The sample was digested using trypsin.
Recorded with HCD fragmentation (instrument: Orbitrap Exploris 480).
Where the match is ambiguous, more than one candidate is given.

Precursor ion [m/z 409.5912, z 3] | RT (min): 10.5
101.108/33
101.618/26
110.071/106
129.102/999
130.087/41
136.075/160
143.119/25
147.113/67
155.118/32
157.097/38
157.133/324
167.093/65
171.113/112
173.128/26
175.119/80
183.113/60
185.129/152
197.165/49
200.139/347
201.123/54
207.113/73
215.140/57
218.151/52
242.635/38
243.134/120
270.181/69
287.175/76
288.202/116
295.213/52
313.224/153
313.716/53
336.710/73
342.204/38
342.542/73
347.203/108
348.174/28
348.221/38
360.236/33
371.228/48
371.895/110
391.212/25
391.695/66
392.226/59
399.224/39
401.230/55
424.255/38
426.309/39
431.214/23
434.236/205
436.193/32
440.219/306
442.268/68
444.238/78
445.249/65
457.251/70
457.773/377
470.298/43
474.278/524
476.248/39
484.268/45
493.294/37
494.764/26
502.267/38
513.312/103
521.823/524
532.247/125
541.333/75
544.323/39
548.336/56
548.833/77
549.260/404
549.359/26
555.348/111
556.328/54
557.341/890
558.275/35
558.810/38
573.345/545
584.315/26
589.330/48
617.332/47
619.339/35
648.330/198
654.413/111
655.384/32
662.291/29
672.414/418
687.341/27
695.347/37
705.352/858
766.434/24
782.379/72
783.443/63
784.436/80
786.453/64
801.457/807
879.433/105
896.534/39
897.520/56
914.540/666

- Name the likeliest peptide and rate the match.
  IAKIEVVNRGK
Confidence: secure, 99%

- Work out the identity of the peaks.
  101.108 is immonium K, 129.102 is y(1)-18, 130.087 is y(1)-17, 147.113 is y(1), 157.133 is a(2), 185.129 is b(2), 200.139 is internal AK, 215.140 is internal IE-28, 243.134 is internal IE, 287.175 is y(5)^2+, 295.213 is b(3)-18, 313.224 is b(3), 336.710 is y(6)^2+, 342.204 is internal IEV, 360.236 is y(3), 371.228 is internal KIE, 371.895 is y(10)^3+, 392.226 is y(7)-18^2+, 401.230 is y(7)^2+, 426.309 is b(4), 442.268 is internal AKIE, 457.251 is y(4)-17, 457.773 is y(8)^2+, 470.298 is internal KIEV, 474.278 is y(4), 513.312 is y(9)-17^2+, 521.823 is y(9)^2+, 548.336 is y(10)-18^2+, 548.833 is y(10)-17^2+, 555.348 is b(5), 557.341 is y(10)^2+, 573.345 is y(5), 654.413 is b(6), 655.384 is y(6)-17, 672.414 is y(6), 783.443 is y(7)-18, 784.436 is y(7)-17, 801.457 is y(7), 896.534 is y(8)-18, 897.520 is y(8)-17, 914.540 is y(8)
Likely co-fragmented peptide: IGVDSATR, charge 2, m/z 409.72; its peaks: 171.113 is b(2), 175.119 is y(1), 270.181 is b(3), 347.203 is y(3), 434.236 is y(4), 549.260 is y(5), 648.330 is y(6), 705.352 is y(7)